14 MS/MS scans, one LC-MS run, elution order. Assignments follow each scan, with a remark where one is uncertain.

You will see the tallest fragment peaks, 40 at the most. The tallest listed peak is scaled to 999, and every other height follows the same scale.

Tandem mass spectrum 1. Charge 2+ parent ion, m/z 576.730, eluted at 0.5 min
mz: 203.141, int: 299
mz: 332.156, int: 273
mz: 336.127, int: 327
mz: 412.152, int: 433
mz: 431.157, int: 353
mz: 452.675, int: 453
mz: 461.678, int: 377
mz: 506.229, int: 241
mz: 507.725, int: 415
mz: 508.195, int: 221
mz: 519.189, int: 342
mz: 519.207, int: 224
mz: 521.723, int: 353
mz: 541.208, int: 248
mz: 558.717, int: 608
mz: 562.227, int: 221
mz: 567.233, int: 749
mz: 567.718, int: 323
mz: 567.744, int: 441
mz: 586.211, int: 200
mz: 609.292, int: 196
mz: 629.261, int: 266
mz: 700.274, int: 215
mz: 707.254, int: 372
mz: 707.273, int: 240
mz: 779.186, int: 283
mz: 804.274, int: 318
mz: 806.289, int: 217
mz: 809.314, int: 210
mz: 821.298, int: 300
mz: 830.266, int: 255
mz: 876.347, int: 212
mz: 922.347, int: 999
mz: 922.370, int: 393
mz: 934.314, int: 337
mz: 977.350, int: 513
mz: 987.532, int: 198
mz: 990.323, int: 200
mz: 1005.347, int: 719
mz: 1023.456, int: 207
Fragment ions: 452.675 y7-H2O²⁺; 461.678 y7²⁺; 567.718 precursor-H2O²⁺; 707.273 y5; 804.274 y6-NH3; 821.298 y6; 922.347 y7
Proposed peptide: TETNTEY[Phospho]SK, moderate, 65%; TETNTEYS[Phospho]K, very weak, 15%; TETNT[Phospho]EYSK, very weak, 10%
The peaks do not settle the modification site.
Precursor neutral mass: 1151.445 Da

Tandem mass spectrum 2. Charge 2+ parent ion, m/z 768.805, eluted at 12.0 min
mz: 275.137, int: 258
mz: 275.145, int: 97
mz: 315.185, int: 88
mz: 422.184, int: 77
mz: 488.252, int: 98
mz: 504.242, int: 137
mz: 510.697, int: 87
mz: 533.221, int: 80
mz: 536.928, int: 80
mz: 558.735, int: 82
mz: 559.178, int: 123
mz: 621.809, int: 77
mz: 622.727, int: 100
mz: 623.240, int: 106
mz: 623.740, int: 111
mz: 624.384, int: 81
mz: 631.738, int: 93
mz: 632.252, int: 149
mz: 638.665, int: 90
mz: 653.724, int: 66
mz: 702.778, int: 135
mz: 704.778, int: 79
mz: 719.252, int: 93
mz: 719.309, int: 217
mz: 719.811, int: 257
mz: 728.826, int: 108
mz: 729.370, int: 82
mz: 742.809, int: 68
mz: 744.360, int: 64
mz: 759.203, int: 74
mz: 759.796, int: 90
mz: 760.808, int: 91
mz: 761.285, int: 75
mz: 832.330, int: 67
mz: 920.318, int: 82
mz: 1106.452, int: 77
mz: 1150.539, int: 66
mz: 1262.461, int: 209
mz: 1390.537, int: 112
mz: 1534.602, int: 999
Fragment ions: 275.137 y2; 488.252 y4; 533.221 b10-H3PO4²⁺; 622.727 b11-H2O²⁺; 623.240 b11-NH3²⁺; 623.740 b11-NH3²⁺ M+1; 631.738 b11²⁺; 719.811 precursor-H3PO4²⁺; 759.796 precursor-H2O²⁺; 1262.461 b11; 1390.537 b12
Proposed peptide: HSTENDS[Phospho]PTNVQQ, moderate, 80%
Precursor neutral mass: 1535.595 Da

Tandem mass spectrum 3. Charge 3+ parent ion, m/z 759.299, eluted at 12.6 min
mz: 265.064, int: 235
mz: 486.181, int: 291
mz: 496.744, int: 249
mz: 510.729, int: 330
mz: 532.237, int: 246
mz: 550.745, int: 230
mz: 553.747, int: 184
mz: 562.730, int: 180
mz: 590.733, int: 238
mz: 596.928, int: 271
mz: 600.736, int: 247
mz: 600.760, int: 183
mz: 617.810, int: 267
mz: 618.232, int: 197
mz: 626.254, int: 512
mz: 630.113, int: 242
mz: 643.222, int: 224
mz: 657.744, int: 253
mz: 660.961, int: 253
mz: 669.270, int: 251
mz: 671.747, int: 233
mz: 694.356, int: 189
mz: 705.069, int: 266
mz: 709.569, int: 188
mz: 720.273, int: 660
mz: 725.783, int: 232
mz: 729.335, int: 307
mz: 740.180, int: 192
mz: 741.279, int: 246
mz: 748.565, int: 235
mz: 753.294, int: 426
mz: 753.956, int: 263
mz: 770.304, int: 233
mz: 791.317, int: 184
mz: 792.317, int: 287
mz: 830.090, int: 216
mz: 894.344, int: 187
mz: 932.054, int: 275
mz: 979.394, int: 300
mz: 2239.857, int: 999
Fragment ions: 590.733 y12²⁺; 626.254 y13²⁺; 720.273 y6; 753.294 precursor-H2O³⁺; 770.304 b16-NH3²⁺; 791.317 y7; 979.394 y9
Proposed peptide: EDKS[Phospho]PETGTAGGSSTASY[Phospho]SAGR, weak, 50%
Precursor neutral mass: 2274.875 Da

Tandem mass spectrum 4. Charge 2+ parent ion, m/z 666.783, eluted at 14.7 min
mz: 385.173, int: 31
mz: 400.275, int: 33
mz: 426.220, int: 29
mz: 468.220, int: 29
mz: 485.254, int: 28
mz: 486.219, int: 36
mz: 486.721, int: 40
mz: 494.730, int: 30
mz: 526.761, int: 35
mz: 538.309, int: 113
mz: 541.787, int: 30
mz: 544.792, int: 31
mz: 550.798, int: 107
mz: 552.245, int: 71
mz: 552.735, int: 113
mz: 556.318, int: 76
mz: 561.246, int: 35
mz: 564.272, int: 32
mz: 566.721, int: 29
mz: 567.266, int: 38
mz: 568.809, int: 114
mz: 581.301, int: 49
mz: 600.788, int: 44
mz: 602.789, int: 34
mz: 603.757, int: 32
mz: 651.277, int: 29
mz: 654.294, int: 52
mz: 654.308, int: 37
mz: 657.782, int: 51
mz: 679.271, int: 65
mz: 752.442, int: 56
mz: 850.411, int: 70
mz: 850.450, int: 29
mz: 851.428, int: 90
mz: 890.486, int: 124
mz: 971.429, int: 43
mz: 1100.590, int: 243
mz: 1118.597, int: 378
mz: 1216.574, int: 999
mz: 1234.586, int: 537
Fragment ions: 385.173 b4-H3PO4; 552.735 y9²⁺; 556.318 y5-H3PO4; 561.246 y10-H3PO4²⁺; 567.266 y4; 581.301 b6-H3PO4; 651.277 a6; 654.294 y5; 657.782 precursor-H2O²⁺; 679.271 b6; 752.442 y7-H3PO4; 850.411 y7
Proposed peptide: LDSS[Phospho]PVSS[Phospho]PRK, weak, 60%; LDS[Phospho]SPVSS[Phospho]PRK, very weak, 35%
The peaks do not settle the modification site.
Precursor neutral mass: 1331.551 Da

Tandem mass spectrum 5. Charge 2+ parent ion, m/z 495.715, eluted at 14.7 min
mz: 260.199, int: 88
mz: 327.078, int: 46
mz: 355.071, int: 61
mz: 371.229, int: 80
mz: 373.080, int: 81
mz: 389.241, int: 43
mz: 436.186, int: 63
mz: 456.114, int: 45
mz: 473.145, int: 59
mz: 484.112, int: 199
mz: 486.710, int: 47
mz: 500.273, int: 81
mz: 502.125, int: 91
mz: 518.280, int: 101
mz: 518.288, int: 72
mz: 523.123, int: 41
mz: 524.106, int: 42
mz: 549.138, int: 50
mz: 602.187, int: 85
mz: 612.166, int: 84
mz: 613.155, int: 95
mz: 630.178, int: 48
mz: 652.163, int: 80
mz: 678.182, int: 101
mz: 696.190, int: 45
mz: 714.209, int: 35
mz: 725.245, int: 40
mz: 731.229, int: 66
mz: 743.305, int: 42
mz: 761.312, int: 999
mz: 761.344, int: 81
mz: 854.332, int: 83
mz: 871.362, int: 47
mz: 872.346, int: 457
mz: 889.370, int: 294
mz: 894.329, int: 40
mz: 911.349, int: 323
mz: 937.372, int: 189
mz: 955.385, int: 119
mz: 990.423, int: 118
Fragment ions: 260.199 y2; 355.071 int. Y[Phospho]E-H2O; 371.229 y3-H2O; 373.080 int. Y[Phospho]E; 389.241 y3; 436.186 y6-H2O²⁺; 456.114 b3-NH3; 473.145 b3; 484.112 int. Y[Phospho]EE-H2O; 486.710 precursor-H2O²⁺; 500.273 y4-H2O; 502.125 int. Y[Phospho]EE; 518.280 y4; 602.187 b4; 630.178 int. QY[Phospho]EE; 714.209 b5-NH3; 731.229 b5; 743.305 y5-H2O; 761.312 y5; 871.362 y6-H2O; 872.346 y6-NH3; 889.370 y6; 990.423 precursor
Proposed peptide: TQY[Phospho]EELK, very strong, 99%
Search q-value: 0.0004
Precursor neutral mass: 989.415 Da

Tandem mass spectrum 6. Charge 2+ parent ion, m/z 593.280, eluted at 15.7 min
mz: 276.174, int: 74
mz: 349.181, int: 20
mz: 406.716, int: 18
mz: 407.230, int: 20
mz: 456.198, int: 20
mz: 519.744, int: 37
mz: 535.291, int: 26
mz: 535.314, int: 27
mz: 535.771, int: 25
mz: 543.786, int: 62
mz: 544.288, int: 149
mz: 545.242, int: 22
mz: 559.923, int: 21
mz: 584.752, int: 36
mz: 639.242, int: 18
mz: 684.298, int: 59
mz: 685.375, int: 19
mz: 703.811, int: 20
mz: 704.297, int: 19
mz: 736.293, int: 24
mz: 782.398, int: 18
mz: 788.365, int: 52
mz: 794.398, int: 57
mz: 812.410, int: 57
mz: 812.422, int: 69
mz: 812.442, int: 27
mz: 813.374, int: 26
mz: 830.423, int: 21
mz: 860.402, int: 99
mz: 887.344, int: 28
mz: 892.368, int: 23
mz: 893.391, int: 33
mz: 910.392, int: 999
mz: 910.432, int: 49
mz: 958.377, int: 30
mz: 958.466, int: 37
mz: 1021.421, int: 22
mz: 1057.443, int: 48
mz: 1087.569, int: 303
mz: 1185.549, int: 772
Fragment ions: 276.174 b2; 406.716 y8-H3PO4²⁺; 519.744 y9²⁺; 544.288 precursor-H3PO4²⁺; 684.298 y6; 812.410 y8-H3PO4; 892.368 y8-H2O; 910.392 y8; 1021.421 b9-H2O; 1185.549 precursor
Proposed peptide: FKPESSS[Phospho]PVK, moderate, 65%; FKPESS[Phospho]SPVK, very weak, 15%; FKPES[Phospho]SSPVK, very weak, 10%
The peaks do not settle the modification site.
Precursor neutral mass: 1184.545 Da

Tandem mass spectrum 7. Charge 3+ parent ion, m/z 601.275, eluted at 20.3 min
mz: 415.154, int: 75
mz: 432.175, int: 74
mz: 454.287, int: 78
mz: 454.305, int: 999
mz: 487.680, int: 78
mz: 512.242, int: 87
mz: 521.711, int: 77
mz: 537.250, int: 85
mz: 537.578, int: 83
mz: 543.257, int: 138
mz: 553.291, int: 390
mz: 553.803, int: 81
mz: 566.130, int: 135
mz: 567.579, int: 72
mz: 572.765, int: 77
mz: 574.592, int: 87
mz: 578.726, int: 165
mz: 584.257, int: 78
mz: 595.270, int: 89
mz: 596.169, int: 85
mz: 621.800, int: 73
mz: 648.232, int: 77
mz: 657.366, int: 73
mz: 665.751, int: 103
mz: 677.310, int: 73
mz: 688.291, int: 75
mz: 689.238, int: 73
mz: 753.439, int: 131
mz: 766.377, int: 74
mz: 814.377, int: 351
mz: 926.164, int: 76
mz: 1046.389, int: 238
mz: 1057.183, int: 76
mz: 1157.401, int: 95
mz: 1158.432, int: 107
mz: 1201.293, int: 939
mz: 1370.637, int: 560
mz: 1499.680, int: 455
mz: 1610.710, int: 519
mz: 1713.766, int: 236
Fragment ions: 432.175 b4; 454.305 y4; 595.270 precursor-H2O³⁺; 665.751 b11-H2O²⁺; 677.310 y11-NH3²⁺; 814.377 y13²⁺; 1370.637 y11; 1499.680 y12; 1610.710 y13-NH3
Proposed peptide: SSQEEVRSY[Phospho]SDPPLK, moderate, 80%; SSQEEVRSYS[Phospho]DPPLK, very weak, 10%
The peaks do not settle the modification site.
Precursor neutral mass: 1800.803 Da

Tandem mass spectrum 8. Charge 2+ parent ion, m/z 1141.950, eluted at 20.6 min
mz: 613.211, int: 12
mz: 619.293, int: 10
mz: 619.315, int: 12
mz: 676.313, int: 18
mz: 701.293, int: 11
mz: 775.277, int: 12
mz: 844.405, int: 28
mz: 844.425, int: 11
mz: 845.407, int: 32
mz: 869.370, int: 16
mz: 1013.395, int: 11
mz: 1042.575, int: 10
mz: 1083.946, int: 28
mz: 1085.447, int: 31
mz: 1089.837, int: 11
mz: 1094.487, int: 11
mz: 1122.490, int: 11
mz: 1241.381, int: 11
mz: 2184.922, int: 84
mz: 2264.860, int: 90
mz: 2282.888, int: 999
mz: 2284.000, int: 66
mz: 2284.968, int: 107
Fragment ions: 613.211 b6-NH3; 619.293 y5; 676.313 y6; 844.405 y8; 1013.395 y19²⁺; 2282.888 precursor
Proposed peptide: QEEGADASEEDPT[Phospho]PAGEEDVK, weak, 60%; QEEGADAS[Phospho]EEDPTPAGEEDVK, very weak, 30%
The peaks do not settle the modification site.
Precursor neutral mass: 2281.885 Da

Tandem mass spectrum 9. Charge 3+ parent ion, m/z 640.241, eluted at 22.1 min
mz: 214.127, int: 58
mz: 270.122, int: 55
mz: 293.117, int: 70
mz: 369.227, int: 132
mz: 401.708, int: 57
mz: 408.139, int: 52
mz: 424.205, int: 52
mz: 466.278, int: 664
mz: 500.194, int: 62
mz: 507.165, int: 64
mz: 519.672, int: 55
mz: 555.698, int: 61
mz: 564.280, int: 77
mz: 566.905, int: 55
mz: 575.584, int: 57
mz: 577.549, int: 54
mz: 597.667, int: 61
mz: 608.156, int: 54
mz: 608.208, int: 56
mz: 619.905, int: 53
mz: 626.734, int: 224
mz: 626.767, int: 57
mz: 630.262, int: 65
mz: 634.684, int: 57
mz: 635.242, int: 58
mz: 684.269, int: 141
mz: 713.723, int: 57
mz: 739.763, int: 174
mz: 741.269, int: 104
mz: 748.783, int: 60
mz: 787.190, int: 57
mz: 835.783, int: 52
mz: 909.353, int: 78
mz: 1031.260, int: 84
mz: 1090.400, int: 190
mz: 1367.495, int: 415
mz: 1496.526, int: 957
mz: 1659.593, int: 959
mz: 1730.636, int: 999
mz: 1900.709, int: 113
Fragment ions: 369.227 y3; 408.139 int. YED; 466.278 y4; 577.549 y12³⁺; 626.734 y8²⁺; 739.763 y10-H2O²⁺; 787.190 int. YY[Phospho]Y[Phospho]H; 1367.495 y9; 1496.526 y10; 1659.593 y11; 1730.636 y12
Proposed peptide: STAYEDYY[Phospho]Y[Phospho]HPPPR, weak, 50%; STAYEDY[Phospho]Y[Phospho]YHPPPR, very weak, 30%; STAYEDY[Phospho]YY[Phospho]HPPPR, very weak, 20%
The peaks do not settle the modification site.
Precursor neutral mass: 1917.701 Da

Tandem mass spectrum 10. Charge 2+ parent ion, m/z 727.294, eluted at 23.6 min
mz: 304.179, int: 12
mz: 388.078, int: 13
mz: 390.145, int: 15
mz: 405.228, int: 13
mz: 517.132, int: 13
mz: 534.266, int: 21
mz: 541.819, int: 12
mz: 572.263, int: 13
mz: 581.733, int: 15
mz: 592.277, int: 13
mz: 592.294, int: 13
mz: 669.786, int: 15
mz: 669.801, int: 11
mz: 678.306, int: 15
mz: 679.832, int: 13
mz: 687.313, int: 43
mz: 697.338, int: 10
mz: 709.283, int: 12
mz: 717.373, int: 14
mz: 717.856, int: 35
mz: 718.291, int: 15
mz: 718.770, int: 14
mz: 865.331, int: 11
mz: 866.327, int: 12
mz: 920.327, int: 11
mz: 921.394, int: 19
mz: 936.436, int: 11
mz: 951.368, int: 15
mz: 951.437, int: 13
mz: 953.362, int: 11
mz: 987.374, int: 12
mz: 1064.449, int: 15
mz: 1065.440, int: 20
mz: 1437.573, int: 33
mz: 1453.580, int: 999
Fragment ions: 304.179 b2; 390.145 y2; 405.228 b3; 534.266 b4; 678.306 precursor-H3PO4²⁺; 697.338 b5; 718.291 precursor-H2O²⁺; 920.327 y6; 951.368 b7; 1064.449 b8
Proposed peptide: RFTEYSS[Phospho]LY[Phospho]K, very weak, 35%; RFTEYS[Phospho]SLY[Phospho]K, very weak, 30%; RFTEY[Phospho]SSLY[Phospho]K, very weak, 25%
The peaks do not settle the modification site.
Precursor neutral mass: 1452.573 Da

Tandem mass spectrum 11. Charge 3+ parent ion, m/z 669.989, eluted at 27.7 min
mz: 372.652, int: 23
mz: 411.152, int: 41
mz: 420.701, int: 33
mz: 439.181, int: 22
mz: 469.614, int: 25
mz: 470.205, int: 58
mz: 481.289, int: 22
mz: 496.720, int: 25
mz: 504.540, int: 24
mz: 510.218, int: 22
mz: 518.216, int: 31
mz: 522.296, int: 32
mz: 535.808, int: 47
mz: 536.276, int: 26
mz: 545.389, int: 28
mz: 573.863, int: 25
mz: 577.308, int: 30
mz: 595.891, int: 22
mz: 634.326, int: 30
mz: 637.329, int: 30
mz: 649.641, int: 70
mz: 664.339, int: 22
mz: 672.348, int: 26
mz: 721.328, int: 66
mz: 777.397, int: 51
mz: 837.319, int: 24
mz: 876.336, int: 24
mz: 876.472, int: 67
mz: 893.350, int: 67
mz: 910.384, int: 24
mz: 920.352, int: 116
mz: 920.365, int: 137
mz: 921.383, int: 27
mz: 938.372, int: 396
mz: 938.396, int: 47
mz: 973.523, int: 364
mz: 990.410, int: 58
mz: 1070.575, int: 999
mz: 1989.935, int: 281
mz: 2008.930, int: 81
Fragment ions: 420.701 b9-H3PO4²⁺; 518.216 b10²⁺; 522.296 int. PPVID; 577.308 y11-H2O²⁺; 634.326 y12-H2O²⁺; 637.329 precursor-H3PO4³⁺; 721.328 b14-H2O²⁺; 777.397 y7; 837.319 b8; 876.472 y8; 920.365 b9-H2O; 938.372 b9; 973.523 y9; 1070.575 y10
Proposed peptide: SGRS[Phospho]PTGNTPPVIDSVSEK, weak, 60%; SGRSPT[Phospho]GNTPPVIDSVSEK, very weak, 10%; S[Phospho]GRSPTGNTPPVIDSVSEK, very weak, 10%
The peaks do not settle the modification site.
Precursor neutral mass: 2006.945 Da

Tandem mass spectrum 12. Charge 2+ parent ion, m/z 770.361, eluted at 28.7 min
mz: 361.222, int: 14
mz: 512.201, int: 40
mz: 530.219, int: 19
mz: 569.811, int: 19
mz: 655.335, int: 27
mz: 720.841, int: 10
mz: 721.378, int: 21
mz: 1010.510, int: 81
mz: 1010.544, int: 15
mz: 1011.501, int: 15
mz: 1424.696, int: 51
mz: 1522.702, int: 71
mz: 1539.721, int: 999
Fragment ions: 361.222 y3; 512.201 b5-H2O; 530.219 b5; 569.811 y9²⁺; 655.335 y11²⁺; 721.378 precursor-H3PO4²⁺; 1010.510 y8; 1424.696 y12; 1539.721 precursor
Proposed peptide: DDNGKPY[Phospho]VLPSVR, strong, 90%
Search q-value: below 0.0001
Precursor neutral mass: 1538.707 Da

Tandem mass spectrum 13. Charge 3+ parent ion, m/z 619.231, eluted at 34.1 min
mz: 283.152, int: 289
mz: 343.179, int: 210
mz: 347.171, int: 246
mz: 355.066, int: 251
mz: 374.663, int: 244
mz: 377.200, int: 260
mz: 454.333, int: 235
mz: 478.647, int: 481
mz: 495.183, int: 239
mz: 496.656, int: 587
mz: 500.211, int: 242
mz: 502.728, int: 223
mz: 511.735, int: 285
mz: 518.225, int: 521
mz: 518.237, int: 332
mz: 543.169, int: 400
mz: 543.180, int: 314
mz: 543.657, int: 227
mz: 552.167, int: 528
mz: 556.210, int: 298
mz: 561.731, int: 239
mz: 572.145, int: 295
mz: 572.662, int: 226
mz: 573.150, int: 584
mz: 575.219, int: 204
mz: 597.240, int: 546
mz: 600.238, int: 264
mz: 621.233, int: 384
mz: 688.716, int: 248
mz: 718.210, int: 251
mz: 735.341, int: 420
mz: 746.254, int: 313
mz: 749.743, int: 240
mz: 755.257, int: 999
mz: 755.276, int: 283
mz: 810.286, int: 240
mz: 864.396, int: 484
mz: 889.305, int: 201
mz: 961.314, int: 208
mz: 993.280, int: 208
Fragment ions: 347.171 b3; 377.200 y3; 496.656 y6²⁺; 518.225 int. PGSFE; 552.167 y7-H2O²⁺; 735.341 b7; 746.254 y11-H2O²⁺; 755.257 y11²⁺; 810.286 y12-H2O²⁺; 864.396 b8
Proposed peptide: FAQPGSFEY[Phospho]EY[Phospho]AMR, strong, 85%
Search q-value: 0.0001
Precursor neutral mass: 1854.671 Da

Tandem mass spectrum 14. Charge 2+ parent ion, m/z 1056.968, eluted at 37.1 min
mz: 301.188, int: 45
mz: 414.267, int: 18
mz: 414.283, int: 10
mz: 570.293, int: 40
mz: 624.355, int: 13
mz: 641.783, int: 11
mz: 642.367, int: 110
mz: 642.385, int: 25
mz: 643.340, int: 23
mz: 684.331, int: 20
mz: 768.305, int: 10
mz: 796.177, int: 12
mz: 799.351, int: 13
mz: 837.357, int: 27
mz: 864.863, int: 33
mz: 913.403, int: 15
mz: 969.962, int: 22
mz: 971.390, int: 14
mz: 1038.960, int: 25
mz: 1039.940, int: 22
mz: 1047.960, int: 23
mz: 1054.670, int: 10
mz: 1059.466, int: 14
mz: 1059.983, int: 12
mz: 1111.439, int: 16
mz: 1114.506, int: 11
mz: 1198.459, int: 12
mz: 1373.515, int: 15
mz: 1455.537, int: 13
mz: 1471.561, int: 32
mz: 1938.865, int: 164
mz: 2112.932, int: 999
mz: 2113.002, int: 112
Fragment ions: 301.188 y3; 414.267 y4; 570.293 b6; 642.367 y6; 684.331 b7; 799.351 b8; 864.863 y15²⁺; 913.403 b9; 1047.960 precursor-H2O²⁺; 1471.561 b13; 1938.865 y17; 2112.932 precursor
Proposed peptide: SSPLGQNDNSEY[Phospho]VPMLPGK, strong, 90%; SSPLGQNDNS[Phospho]EYVPMLPGK, very weak, 10%
The peaks do not settle the modification site.
Precursor neutral mass: 2111.921 Da

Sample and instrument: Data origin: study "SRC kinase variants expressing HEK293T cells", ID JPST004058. Organism: Homo sapiens. Experimental condition: strain: HEK293T; material: cell lysate; extract: TiO2 phosphopeptide enrichment. Proteins were subjected to digestion with trypsin.